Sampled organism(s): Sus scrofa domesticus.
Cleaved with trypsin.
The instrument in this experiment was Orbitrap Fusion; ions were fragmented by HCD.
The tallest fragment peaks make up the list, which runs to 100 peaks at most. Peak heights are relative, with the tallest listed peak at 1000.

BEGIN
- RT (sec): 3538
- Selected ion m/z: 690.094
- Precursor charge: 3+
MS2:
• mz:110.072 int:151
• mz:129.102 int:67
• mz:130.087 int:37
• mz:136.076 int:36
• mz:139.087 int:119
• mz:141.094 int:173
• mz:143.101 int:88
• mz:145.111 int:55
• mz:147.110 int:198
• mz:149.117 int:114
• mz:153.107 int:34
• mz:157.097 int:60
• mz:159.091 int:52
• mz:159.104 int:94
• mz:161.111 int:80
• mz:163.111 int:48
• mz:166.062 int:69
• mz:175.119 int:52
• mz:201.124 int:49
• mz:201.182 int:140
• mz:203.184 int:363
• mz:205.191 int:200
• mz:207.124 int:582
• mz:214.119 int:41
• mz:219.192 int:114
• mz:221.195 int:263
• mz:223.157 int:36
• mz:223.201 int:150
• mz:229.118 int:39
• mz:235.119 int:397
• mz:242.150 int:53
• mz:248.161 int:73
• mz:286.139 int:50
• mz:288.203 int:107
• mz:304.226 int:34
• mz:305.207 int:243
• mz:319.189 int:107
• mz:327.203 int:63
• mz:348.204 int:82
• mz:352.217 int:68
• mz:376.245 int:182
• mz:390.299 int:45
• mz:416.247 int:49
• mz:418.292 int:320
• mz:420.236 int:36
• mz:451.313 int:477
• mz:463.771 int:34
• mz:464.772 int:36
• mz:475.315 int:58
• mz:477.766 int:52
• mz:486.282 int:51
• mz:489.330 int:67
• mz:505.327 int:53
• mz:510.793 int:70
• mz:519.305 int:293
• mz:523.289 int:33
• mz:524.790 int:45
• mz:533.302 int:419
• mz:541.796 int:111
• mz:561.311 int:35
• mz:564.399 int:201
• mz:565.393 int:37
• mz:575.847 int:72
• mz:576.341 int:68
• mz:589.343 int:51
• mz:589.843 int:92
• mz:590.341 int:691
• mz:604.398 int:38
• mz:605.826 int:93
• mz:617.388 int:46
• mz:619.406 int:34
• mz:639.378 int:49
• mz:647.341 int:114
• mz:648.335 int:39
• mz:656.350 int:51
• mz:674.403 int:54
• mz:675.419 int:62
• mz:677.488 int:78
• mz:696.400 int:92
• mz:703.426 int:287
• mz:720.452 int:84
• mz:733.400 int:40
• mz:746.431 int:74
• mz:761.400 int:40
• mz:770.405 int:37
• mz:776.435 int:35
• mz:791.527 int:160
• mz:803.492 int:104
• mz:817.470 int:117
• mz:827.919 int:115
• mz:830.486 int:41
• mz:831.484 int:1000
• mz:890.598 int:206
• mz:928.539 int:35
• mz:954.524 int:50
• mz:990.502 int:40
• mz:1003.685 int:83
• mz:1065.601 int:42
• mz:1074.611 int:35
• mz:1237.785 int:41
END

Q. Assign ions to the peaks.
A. 451.313 [y1]; 564.399 [y2]; 677.488 [y3]; 791.527 [y4]; 890.598 [y5]; 1003.685 [y6]; 1237.785 [y8]; 619.406 [y8²⁺]; 418.292 [b1]; 475.315 [b2]; 590.341 [b3]; 703.426 [b4]; 831.484 [b5]; 928.539 [b6]; 1065.601 [b7]; 533.302 [b7²⁺]; 589.843 [b8²⁺]; 639.378 [b9²⁺]; 696.400 [b10²⁺]; 817.470 [y12-NH3²⁺]; 524.790 [b7-NH3²⁺]; 390.299 [a1]; 803.492 [a5]; 286.139 [internal GDL]; 327.203 [internal IVN]; 348.204 [internal PHI]; 561.311 [internal PHIVN]; 110.072 [imm(H)]

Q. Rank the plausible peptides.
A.
* (+304.21)-IGDLQPHIVNLLK(+304.21)	high